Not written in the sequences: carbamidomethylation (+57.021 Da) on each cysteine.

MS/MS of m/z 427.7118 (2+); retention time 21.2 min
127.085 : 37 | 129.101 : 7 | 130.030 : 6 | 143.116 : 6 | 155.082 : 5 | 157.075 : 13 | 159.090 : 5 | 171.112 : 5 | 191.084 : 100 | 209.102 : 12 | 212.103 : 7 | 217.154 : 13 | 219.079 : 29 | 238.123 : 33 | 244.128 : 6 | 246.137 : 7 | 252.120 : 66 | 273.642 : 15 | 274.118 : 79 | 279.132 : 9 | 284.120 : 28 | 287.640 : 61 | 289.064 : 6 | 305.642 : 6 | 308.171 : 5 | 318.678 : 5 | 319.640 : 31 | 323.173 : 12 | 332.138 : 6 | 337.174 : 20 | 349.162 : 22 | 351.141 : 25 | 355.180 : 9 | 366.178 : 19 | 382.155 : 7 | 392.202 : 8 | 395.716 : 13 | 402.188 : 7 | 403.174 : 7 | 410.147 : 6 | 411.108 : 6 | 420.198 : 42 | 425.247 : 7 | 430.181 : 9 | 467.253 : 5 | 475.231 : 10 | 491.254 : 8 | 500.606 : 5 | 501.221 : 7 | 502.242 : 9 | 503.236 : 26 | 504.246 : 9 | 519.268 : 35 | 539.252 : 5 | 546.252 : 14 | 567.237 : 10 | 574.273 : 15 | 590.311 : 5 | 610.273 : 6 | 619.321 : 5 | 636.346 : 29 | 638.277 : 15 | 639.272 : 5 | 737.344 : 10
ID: M(+15.99)APNHAVV (secure)
Formula: C36H59N11O11S
Precursor error: -3.0 ppm
From protein: Lactotransferrin (LTF, P02788)
Organism: Homo sapiens
Order not fixed by the main ion series: M1-A2, P3-N4
Peaks accounted for: 155.08 b2-CH4SO, 191.08 a2, 217.15 y2, 219.08 b2, 284.12 b5^2, 308.17 internal HAV, 318.68 y6^2, 319.64 b6^2, 349.16 internal PNH, 366.18 b4-CH4SO, 395.72 parent-CH4SO^2, 420.20 internal APNH, 425.25 y4, 430.18 b4, 503.24 b5-CH4SO, 519.27 internal PNHAV, 567.24 b5, 574.27 b6-CH4SO, 610.27 a6, 619.32 y6-NH3, 636.35 y6, 638.28 b6, 737.34 b7

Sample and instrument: The specimen is from Homo sapiens. Conditions of this sample: material: tear fluid; extract: endogenous peptides (10 kDa filtrate). Note that the peptides were measured with no protease digestion. Instrument = Orbitrap Eclipse; fragmentation = HCD.